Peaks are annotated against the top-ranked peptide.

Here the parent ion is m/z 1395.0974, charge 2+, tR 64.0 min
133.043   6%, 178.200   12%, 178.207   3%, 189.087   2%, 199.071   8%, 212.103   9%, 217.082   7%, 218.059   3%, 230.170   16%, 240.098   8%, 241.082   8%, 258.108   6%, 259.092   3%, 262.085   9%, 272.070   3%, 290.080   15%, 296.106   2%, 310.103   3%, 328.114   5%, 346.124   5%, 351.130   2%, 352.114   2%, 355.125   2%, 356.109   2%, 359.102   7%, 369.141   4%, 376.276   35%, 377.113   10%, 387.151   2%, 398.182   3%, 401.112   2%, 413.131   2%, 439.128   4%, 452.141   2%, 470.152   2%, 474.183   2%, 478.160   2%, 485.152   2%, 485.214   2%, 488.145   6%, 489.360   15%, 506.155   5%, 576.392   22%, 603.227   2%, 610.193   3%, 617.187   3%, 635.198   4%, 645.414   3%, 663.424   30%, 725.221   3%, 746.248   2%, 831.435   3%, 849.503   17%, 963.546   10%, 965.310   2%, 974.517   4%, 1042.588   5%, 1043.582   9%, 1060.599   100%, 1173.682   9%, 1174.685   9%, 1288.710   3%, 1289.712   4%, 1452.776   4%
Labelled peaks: 376.276 -> y1+ +K[TMT6plex], 489.360 -> y2+ +L, 576.392 -> y3+ +S, 663.424 -> y4+ +S, 849.503 -> y5+ +W, 963.546 -> y6+ +N, 1060.599 -> y7+ +P, 1173.682 -> y8+ +I, 1288.710 -> y9+ +D, 290.080 -> b2+ +C[Carbamidomethyl]E, 377.113 -> b3+ +S, 506.155 -> b4+ +E, 635.198 -> b5+ +E, 645.414 -> y4-H2O+, 1042.588 -> y7-H2O+, 272.070 -> b2-H2O+, 359.102 -> b3-H2O+, 488.145 -> b4-H2O+, 617.187 -> b5-H2O+, 133.043 -> a1+, 262.085 -> a2+, 478.160 -> a4+, 189.087 -> internal ES-CO, 199.071 -> internal ES-H2O, 212.103 -> internal PN, 217.082 -> internal ES, 218.059 -> internal GC[Carbamidomethyl], 240.098 -> internal EQ-H2O, 241.082 -> internal EE-H2O, 258.108 -> internal EQ, 259.092 -> internal EE, 328.114 -> internal ESE-H2O, 346.124 -> internal ESE, 369.141 -> internal EEQ-H2O, 387.151 -> internal EEQ, 398.182 -> internal PNW, 439.128 -> internal C[Carbamidomethyl]YD, 474.183 -> internal SEEQ, 485.214 -> internal PNWS, 230.170 -> whole tag, 1174.685 -> y8+ M+1, 1289.712 -> y9+ M+1
Candidate peptides:
- C[Carbamidomethyl]ESEEQEDGGGC[Carbamidomethyl]YDIPNWSSLK[TMT6plex]	0.99
PTMs: carbamidomethylation on C1, carbamidomethylation on C12 and a TMT 6/10/11-plex tag on K22; Monoisotopic mass: 2788.1795 Da; Bond coverage: 13 of 21; Protein match: Glycogen debranching enzyme (Agl, F8VPN4); Protein positions: 911-932; Organism: Mus musculus

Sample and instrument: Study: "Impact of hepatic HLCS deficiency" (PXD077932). Sample from Mus musculus. Conditions of this sample: run type: fraction series; material: liver; genotype: Hlcs floxed; time: 24 h fasted; tmt mix: eGFP-injected control and iCre-injected Hlcs liver knockout; fraction: 18. Digested with trypsin. Instrument: Orbitrap Fusion Lumos (fragmentation by HCD).